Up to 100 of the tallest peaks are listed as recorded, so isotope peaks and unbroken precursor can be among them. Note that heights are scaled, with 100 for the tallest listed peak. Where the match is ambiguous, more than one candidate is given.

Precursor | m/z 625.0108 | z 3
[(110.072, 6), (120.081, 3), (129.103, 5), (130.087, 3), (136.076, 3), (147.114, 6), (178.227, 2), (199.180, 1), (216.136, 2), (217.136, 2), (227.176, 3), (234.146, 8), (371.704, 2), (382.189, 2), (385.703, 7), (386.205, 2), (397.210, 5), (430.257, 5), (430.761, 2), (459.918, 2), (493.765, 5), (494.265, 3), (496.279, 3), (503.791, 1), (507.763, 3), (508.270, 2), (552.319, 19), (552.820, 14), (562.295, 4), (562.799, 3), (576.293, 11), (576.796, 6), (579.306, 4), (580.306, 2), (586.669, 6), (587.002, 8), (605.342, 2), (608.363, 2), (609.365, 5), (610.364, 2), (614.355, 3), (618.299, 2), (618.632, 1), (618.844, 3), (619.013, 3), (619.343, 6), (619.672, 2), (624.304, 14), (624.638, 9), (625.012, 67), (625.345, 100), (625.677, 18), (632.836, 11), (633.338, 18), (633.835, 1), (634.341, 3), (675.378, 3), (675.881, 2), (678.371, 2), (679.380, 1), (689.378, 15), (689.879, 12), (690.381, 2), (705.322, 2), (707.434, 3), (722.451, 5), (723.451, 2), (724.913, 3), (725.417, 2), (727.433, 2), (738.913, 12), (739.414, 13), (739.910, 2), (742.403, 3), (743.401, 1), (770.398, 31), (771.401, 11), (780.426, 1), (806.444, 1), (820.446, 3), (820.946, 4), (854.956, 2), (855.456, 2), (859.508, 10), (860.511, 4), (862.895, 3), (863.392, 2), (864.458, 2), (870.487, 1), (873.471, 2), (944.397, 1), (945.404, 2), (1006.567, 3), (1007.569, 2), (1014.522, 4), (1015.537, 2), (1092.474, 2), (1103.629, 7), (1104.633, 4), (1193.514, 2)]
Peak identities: y1 147.11, y2 234.15, y3 397.21, y4 496.28, y5 609.37, y6 722.45, y7 859.51, y7++ 430.26, y8 1006.57, y8++ 503.79, y9 1103.63, y9++ 552.32, y14+++ 586.67, b5 633.34, b6 770.40, b6++ 385.70, b8 1014.52, b8++ 507.76, b9++ 576.29, b10++ 632.84, b11++ 689.38, b12++ 738.91, b13++ 820.45, y1-H2O 129.10, y1-NH3 130.09, y2-H2O 216.14, y14-H2O++ 870.49, b14-H2O++ 854.96, a5 605.34, a6 742.40, p-H2O+++ 619.01, p+++ 625.01, int. LL-CO 199.18, int. LL 227.18, int. HPF 382.19, int. PFHLL 608.36, imm H 110.07, imm F 120.08, imm Y 136.08, b6++ iso1 386.21, y7++ iso1 430.76, y9++ iso1 552.82, b9++ iso1 576.80, y14+++ iso1 587.00, y5 iso1 610.36, p-H2O+++ iso1 619.34, p-H2O+++ iso2 619.67, p+++ iso1 625.35, p+++ iso2 625.68, b5 iso1 634.34, b11++ iso1 689.88, b11++ iso2 690.38, y6 iso1 723.45, b12++ iso1 739.41, b12++ iso2 739.91, a6 iso1 743.40, b6 iso1 771.40, b13++ iso1 820.95, b14-H2O++ iso1 855.46, y7 iso1 860.51, y8 iso1 1007.57, y9 iso1 1104.63
Leading candidate: DRVYVHPFHLLVYSK, 99%
Modifications: none
Theoretical neutral mass: 1872.0046 Da
Error: +3.2 ppm
Intensity explained: 84%
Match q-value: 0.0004
Neutral mass: 1872.011 Da
Cleavage: one end was not made by the enzyme
Order not shown by the fragments: R2-V5

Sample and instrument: Proteins were subjected to digestion with trypsin. Precursors were fragmented using HCD; instrument: Orbitrap Fusion Lumos.